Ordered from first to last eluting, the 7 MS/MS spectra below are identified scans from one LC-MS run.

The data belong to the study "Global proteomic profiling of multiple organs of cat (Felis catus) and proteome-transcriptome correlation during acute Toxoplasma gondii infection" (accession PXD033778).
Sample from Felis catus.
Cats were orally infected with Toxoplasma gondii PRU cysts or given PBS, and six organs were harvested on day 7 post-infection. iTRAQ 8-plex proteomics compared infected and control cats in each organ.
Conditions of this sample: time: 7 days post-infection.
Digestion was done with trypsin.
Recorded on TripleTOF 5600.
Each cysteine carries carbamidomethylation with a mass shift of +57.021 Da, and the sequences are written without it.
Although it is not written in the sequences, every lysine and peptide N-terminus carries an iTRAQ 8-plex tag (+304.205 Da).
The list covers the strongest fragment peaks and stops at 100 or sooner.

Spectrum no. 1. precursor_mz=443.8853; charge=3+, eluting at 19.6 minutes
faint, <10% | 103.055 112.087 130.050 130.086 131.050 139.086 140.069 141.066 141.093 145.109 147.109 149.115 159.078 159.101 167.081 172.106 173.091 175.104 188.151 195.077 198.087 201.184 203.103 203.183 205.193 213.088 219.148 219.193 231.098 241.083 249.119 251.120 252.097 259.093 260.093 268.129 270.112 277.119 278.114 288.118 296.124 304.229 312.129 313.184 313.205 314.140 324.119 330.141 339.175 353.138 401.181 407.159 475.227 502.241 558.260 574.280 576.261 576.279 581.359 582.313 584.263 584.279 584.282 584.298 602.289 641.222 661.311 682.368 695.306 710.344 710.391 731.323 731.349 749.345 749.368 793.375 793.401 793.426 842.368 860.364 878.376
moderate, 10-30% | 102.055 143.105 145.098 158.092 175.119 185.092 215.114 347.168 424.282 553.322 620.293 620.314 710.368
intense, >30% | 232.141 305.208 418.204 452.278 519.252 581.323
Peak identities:
ion	m/z
immonium E	102.055
immonium R-NH3	112.087
internal TA-CO	145.098
y1-NH3	158.092
internal TA	173.091
y1	175.119
internal TT-H2O	185.092
internal TT	203.103
internal ET-H2O	213.088
y2-NH3	215.114
internal ET	231.098
y2	232.141
internal EE-H2O	241.083
internal EE	259.093
internal TAD	288.118
y3-NH3	330.141
y3	347.168
y4-NH3	401.181
y4	418.204
a1	424.282
b1	452.278
y5	519.252
a2	553.322
b2	581.323
y6-H2O	602.289
y6	620.293
a3	682.368
b3	710.368
y7	749.345
b4-H2O	793.401
y8	878.376
Call: FEETTADGR
Confidence in the match: 99%
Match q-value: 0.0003 | Neutral mass: 1328.634 Da

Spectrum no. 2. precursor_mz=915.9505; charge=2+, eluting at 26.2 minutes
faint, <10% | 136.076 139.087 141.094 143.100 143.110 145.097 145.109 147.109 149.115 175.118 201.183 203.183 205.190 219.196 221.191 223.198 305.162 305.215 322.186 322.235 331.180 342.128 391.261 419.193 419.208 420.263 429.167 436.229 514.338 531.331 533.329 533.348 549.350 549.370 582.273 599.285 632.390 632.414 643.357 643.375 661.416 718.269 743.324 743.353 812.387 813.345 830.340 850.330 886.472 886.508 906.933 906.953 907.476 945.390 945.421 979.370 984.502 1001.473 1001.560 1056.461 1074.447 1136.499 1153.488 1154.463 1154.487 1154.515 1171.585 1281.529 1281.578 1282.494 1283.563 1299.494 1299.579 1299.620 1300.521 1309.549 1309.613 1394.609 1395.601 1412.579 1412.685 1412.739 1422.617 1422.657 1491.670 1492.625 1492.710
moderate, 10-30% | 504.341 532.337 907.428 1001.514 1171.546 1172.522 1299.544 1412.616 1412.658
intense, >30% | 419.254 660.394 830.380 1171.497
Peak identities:
ion	m/z
immonium Y	136.076
y1	175.118
y2-NH3	305.162
y2	322.186
internal PED	342.128
a1	391.261
y3-NH3	419.208
b1	419.254
y3	436.229
a2	504.341
b2-H2O	514.338
b2	532.337
y4-NH3	582.273
y4	599.285
a3	632.414
b3-NH3	643.375
b3	660.394
y6	743.353
y7-NH3	813.345
y7	830.380
b5	886.508
p-H2O 2+	906.953
p-NH3 2+	907.428
y8	945.421
b6-NH3	984.502
b6	1001.514
y9	1074.447
y10-H2O	1153.488
y10-NH3	1154.463
y10	1171.497
y11-H2O	1281.529
y11	1299.544
y12-H2O	1394.609
y12-NH3	1395.601
y12	1412.658
b11-NH3	1492.710
Call: NLQPEDSGSYNFR
Confidence in the match: 99%
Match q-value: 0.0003 | Neutral mass: 1829.886 Da

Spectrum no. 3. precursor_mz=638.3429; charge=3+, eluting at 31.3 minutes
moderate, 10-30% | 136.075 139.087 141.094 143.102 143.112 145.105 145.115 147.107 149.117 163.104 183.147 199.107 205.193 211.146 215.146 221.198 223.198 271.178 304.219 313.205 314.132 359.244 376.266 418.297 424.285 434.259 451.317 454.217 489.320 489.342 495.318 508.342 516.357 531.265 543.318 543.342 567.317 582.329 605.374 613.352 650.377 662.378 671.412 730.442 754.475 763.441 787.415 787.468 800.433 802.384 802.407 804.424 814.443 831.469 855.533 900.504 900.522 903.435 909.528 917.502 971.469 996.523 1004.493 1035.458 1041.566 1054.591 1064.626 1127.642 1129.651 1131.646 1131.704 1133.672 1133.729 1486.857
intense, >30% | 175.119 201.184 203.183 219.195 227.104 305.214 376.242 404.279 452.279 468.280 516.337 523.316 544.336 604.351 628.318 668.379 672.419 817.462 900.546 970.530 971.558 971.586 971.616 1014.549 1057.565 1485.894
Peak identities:
ion	m/z
immonium Y	136.075
y1	175.119
intact tag	305.214
b1	468.280
y4	531.265
y5	628.318
b3-H2O	650.377
b3	668.379
y7	802.384
y8	903.435
b5	909.528
y9	1004.493
Call: YLSLQTTSSPPMQR
Confidence in the match: 90%
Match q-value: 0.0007 | Neutral mass: 1912.007 Da

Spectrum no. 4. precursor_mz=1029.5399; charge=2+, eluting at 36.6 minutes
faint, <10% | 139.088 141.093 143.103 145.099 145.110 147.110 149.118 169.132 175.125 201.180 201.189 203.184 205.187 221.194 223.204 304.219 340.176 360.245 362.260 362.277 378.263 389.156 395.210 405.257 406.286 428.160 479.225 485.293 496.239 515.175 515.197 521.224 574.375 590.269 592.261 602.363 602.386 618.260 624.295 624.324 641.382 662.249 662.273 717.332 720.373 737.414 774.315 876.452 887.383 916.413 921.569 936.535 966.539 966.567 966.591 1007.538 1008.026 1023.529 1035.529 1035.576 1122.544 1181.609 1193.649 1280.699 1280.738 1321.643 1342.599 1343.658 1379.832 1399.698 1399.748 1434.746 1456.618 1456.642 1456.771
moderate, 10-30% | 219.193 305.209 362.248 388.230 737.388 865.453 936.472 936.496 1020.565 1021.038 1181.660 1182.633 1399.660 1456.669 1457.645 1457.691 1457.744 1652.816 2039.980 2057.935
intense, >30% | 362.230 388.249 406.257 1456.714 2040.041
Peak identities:
ion	m/z
a1	378.263
y3	395.210
b1	406.257
y4-NH3	479.225
b2-H2O	485.293
a3	574.375
b3	602.386
y5	624.324
b4-H2O	641.382
y6-NH3	720.373
y6	737.388
y7	865.453
b6	876.452
y8	936.496
p-NH3 2+	1021.038
b7	1023.529
y9	1035.576
y10	1182.633
b9	1193.649
y12	1399.660
b11	1434.746
y13	1456.714
y15	1652.816
Call: TPVGGCFVAQLQTGYR
Confidence in the match: 99%
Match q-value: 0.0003 | Neutral mass: 2057.065 Da

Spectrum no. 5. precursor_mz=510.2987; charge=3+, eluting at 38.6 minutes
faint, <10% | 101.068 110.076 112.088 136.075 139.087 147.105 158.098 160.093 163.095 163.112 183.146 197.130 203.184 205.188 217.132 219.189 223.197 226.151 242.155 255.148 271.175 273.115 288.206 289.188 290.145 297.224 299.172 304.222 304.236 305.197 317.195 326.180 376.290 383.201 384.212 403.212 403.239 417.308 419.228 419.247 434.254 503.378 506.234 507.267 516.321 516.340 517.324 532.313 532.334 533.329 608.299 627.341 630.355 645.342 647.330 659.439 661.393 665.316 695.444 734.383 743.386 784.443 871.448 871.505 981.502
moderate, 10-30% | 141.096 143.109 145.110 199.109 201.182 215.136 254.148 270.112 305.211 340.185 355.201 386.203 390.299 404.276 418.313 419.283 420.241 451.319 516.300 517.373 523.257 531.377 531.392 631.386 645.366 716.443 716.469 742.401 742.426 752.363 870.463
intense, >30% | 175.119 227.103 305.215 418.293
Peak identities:
ion	m/z
immonium R-NH3	112.088
y1	175.119
y2-NH3	273.115
y2	290.145
internal LQG	299.172
intact tag	305.211
internal PEI	340.185
y3-NH3	386.203
a1	390.299
b1	418.293
a2	503.378
y4	516.321
b2	531.377
y5-H2O	627.341
y5	645.366
b3	659.439
b4	716.469
y6	742.401
y8	870.463
y9-NH3	981.502
Call: ILQGAPEILDR
Confidence in the match: 99%
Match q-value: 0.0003 | Neutral mass: 1527.874 Da

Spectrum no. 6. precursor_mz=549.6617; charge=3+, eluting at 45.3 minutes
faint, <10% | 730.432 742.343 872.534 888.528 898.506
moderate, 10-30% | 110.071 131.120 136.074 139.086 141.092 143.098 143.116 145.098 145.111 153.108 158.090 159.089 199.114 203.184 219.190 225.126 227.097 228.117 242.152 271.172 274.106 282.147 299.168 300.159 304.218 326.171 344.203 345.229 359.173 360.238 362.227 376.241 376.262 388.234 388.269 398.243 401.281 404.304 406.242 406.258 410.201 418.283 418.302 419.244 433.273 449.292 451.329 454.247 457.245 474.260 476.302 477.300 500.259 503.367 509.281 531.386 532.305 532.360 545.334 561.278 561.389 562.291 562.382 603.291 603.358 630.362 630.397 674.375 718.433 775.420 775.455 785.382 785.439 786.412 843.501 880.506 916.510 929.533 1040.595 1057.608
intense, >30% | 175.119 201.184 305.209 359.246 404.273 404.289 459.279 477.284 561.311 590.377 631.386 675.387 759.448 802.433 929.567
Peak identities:
ion	m/z
y1-NH3	158.090
y1	175.119
y2-NH3	271.172
internal IQG	299.168
intact tag	305.209
internal QVM	359.173
y3	401.281
b1	406.258
a2	449.292
b2-H2O	459.279
b2	477.300
a3	562.382
b3	590.377
y5	631.386
b4	718.433
y6	759.448
b5	775.455
y7	872.534
b6	888.528
y8	929.567
y9-NH3	1040.595
y9	1057.608
Call: TAIQGLQVMLLR
Confidence in the match: 99%
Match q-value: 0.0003 | Neutral mass: 1645.963 Da

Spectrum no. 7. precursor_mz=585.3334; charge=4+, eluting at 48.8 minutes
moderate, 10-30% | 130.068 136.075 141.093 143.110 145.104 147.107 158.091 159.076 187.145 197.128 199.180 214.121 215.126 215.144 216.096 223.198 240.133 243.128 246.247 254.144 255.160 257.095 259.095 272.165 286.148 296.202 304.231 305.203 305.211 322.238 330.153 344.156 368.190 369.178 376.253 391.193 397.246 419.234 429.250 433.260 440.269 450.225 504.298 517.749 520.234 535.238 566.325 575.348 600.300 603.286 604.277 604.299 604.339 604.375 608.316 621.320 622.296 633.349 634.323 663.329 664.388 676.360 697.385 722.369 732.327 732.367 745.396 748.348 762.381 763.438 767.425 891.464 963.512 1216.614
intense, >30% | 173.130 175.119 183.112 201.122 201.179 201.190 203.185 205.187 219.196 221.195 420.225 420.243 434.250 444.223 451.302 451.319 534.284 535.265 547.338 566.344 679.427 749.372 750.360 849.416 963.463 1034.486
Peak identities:
ion	m/z
intact tag	305.211
b1	420.243
y1	451.319
b2	534.284
y2	566.344
b3-NH3	604.299
b3	621.320
y3	679.427
b4	749.372
b9-NH3	1216.614
Call: DNSQVNAVTVLTLLDK
Confidence in the match: 90%
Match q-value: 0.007 | Neutral mass: 2337.304 Da